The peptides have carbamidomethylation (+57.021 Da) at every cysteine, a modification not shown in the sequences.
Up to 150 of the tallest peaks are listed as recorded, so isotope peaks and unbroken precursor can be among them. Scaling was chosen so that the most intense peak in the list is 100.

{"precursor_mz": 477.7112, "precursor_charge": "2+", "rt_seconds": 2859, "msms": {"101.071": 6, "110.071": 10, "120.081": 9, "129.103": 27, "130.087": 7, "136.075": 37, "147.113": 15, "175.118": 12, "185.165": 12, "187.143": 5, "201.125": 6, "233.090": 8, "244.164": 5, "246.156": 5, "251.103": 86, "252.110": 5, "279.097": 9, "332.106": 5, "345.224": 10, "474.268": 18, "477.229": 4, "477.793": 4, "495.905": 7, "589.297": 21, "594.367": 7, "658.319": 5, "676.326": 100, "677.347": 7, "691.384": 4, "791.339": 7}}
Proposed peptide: DYSDEVAR (prob. 0.99)
PTMs: none
Monoisotopic mass: 953.4090 Da
Precursor error: -1.2 ppm
Matched intensity: 66%
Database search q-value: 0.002
Source protein: Probable 2-methylcitrate dehydratase (PDH1, Q12428)
Residues: 396-403
Organism: Saccharomyces cerevisiae
Cleavage: one end was not made by the enzyme
Residues the ladder does not order: D1-Y2
Fragment annotation:
* 175.118 = y1
* 246.156 = y2
* 345.224 = y3
* 474.268 = y4
* 589.297 = y5
* 676.326 = y6
* 279.097 = b2
* 658.319 = y6-H2O
* 251.103 = a2
* 332.106 = internal SDE
* 136.075 = imm. Y

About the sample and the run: In terms of species, the sample is from Saccharomyces cerevisiae. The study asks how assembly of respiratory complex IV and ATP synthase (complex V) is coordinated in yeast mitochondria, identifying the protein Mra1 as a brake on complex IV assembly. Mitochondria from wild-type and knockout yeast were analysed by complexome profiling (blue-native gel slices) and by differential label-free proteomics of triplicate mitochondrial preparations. Mitochondria solubilised in digitonin for blue-native PAGE slices, or in Laemmli buffer for SDS-PAGE sections; in-gel tryptic digestion; nano-LC C18 reversed phase; Orbitrap Exploris 480, positive mode, data-dependent HCD MS/MS, label-free. Digestion enzyme: trypsin. Mass spectrometer: Orbitrap Exploris 480.